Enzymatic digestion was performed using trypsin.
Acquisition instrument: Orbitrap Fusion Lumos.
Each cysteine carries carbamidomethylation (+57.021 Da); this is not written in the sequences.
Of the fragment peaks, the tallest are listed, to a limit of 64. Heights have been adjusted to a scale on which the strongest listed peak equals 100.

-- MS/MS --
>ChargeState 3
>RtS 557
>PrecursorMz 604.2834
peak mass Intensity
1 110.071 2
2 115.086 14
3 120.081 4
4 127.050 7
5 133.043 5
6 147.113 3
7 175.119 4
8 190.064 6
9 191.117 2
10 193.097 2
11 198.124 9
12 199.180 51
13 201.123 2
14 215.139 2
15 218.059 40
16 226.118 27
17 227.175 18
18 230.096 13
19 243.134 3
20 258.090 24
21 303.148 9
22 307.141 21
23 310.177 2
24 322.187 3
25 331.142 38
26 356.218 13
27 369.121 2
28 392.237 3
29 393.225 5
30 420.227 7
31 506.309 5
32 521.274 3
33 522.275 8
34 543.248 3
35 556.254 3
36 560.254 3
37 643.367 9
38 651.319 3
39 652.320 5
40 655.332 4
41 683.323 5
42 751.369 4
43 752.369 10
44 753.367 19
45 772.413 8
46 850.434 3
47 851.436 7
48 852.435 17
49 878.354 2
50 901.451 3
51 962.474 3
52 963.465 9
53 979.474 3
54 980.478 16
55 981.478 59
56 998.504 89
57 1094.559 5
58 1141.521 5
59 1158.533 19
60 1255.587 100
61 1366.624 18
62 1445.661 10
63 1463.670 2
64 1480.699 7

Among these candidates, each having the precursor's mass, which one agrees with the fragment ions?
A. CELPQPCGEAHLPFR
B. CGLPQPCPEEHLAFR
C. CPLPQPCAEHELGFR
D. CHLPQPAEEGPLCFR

Candidate B.

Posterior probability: 0.99
Annotated peaks:
y1	175.119
y2	322.187
y3	393.225
y4	506.309
y5	643.367
y6	772.413
y7	901.451
y8	998.504
y9	1158.533
y10	1255.587
y12	1480.699
b2	218.059
b3	331.142
b5	556.254
y8-NH3	981.478
y11-NH3	1366.624
y11-H2O²⁺	683.323
y12-NH3	1463.670
a1	133.043
a2	190.064
a3	303.148
internal-PQ-CO	198.124
internal-PQ	226.118
internal-PC-CO	230.096
internal-PC	258.090
imm H	110.071
imm F	120.081